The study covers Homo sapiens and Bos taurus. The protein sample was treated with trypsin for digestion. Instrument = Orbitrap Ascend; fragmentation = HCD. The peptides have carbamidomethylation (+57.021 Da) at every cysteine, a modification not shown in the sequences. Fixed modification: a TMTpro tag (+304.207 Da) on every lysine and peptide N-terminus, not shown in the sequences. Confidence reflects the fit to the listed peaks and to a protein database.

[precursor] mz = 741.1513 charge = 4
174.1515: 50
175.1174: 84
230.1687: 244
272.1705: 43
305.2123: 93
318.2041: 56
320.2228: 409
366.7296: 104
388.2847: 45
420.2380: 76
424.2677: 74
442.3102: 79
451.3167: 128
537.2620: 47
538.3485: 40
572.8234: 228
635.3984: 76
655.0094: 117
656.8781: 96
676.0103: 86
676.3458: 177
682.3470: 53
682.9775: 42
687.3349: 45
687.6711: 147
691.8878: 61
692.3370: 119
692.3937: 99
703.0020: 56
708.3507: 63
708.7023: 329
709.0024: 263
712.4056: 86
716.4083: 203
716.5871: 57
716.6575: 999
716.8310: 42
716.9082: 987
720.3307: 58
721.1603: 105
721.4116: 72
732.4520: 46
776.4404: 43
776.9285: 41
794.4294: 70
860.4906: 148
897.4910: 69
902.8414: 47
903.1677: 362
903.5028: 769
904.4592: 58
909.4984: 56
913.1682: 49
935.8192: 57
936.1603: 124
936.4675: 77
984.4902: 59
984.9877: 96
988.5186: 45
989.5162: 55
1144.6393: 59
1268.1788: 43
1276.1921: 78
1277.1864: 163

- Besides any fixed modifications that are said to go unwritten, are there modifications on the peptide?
  Yes, the peptide has phosphorylation on S9.

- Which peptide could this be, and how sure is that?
  * DKYEPAAVS(ph)EQGDKK, probability 99%

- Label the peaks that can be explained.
  305.21 tag ion; 420.24 b1; 442.31 y2(2+); 451.32 y1; 572.82 b4(2+); 692.39 b7(2+); 716.66 p-H3PO4(4+); 716.91 p-H3PO4(4+) 13C; 776.44 b9-H3PO4(2+); 860.49 y11-H3PO4(2+); 1144.64 b4

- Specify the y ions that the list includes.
  y1 and y2.

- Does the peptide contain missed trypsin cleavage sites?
  The peptide has 2, after K2 and K14.

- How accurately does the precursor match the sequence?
  theoretical_mz=741.1573; error=-8.1 ppm.

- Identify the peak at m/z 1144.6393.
  The identity of the m/z 1144.6393 peak is b4: the first 4 residues (DKYE), charge 1+.